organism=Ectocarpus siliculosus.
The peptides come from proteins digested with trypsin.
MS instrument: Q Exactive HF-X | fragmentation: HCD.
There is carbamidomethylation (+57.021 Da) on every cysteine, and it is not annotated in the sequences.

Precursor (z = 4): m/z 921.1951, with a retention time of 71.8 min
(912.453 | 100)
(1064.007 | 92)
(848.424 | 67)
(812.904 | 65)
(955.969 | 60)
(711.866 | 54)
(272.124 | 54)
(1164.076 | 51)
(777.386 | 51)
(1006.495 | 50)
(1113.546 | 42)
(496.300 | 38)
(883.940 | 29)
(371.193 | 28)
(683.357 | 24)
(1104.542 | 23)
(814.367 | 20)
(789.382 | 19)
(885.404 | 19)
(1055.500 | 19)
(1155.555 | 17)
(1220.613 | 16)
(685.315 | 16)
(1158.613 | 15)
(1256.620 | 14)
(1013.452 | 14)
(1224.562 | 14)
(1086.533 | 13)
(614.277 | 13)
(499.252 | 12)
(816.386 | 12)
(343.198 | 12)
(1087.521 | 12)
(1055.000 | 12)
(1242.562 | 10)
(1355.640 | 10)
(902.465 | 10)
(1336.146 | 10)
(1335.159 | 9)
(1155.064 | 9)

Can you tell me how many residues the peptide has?
37 amino acid residues.

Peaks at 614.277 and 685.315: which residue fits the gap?
With a residue mass of 71.037, alanine (A) matches the gap of 71.038.

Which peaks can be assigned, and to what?
y4 496.300, y12²⁺ 683.357, y13²⁺ +G 711.866, y14²⁺ +M 777.386, y15²⁺ +A 812.904, y16²⁺ +A 848.424, y17²⁺ +A 883.940, y18²⁺ +G 912.453, y19²⁺ +S 955.969, y20²⁺ +T 1006.495, y21²⁺ +D 1064.007, y22²⁺ +V 1113.546, y24²⁺ +LT 1220.613, y27²⁺ +GTA 1335.159, b3 +GDV 272.124, b4 +V 371.193, b5 +Q 499.252, b6 +D 614.277, b7 +A 685.315, b9 +EA 885.404, b10 +Q 1013.452, b13 +GTA 1242.562, b14 +L 1355.640, y21-H2O²⁺ 1055.000, y21-NH3²⁺ 1055.500, y23-H2O²⁺ 1155.064, y23-NH3²⁺ 1155.555, a4 343.198

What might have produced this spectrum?
  GDVVQDAEAQGTALTVDTSGAAAMGGPAFERPDAHIR (secure, 99%)

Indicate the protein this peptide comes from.
Uncharacterized protein (Esi_0012_0033, D8LDF5), residues 278 to 314.

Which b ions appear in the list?
b3, b4, b5, b6, b7, b9, b10, b13 and b14.

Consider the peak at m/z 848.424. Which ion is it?
m/z 848.424 is assigned as y16²⁺, that is, the last 16 residues (AAMGGPAFERPDAHIR), charge 2+.

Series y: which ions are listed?
y4, y12, y13, y14, y15, y16, y17, y18, y19, y20, y21, y22, y24 and y27.